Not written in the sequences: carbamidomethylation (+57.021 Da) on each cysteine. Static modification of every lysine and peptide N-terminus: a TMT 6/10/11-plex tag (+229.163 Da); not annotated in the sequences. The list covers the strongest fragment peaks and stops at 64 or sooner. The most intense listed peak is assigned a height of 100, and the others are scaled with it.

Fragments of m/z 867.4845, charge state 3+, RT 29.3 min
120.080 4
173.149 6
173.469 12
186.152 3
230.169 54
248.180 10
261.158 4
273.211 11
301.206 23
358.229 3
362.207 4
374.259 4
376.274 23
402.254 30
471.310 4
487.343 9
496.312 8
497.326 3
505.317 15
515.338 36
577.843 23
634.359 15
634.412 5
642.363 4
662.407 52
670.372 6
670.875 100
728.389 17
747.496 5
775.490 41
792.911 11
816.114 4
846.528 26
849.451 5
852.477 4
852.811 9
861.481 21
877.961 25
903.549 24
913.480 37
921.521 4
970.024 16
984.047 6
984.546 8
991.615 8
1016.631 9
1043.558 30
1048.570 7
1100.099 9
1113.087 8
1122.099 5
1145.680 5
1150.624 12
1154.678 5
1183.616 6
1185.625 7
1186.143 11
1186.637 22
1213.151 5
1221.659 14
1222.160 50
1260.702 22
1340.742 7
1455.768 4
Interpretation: ATIFIAGIEDGEYKEEK [confident]
Mods: only the fixed ones
Calculated monoisotopic mass: 2599.4354 Da
Explained intensity: 81%
Backbone bonds with an ion: 16 of 16
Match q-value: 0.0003
Source protein: type I protein arginine methyltransferase (CTHT_0052770, G0SDS0)
Order not fixed by the main ion series: none
Identified fragments: 120.08 (Imm-F); 230.17 (tag ion); 261.16 (int(IF)); 273.21 (a1); 301.21 (b1); 362.21 (int(TIF)); 374.26 (a2); 376.27 (y1); 402.25 (b2); 487.34 (a3); 496.31 (y4^2+); 497.33 (b3-H2O); 505.32 (y2); 515.34 (b3); 577.84 (y5^2+); 634.36 (y3); 634.41 (a4); 642.36 (y6^2+); 662.41 (b4); 670.88 (y7^2+); 728.39 (y8^2+); 747.50 (a5); 775.49 (b5); 792.91 (y9^2+); 846.53 (b6); 849.45 (y10^2+); 861.48 (parent-H2O^3+); 877.96 (y11^2+); 903.55 (b7); 913.48 (y12^2+); 970.02 (y13^2+); 984.05 (b14^2+); 984.55 (b14^2+ isotope); 991.62 (y4); 1016.63 (b8); 1043.56 (y14^2+); 1048.57 (b15^2+); 1100.10 (y15^2+); 1113.09 (b16^2+); 1145.68 (b9); 1150.62 (y16^2+); 1154.68 (y5); 1260.70 (b10); 1340.74 (y7); 1455.77 (y8)

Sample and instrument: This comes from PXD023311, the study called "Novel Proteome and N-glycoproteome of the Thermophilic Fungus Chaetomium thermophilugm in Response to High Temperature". The specimen is from Thermochaetoides thermophila. Conditions of this sample: strain: CGMCC 3.17990; material: mycelium; medium: CCM medium; time: 3 days growth; temperature: 30, 50 and 55 °C mixed in one TMT set; fraction: 12. The protein sample was treated with trypsin for digestion. For these measurements the instrument was Q Exactive Plus and fragmentation was done by HCD.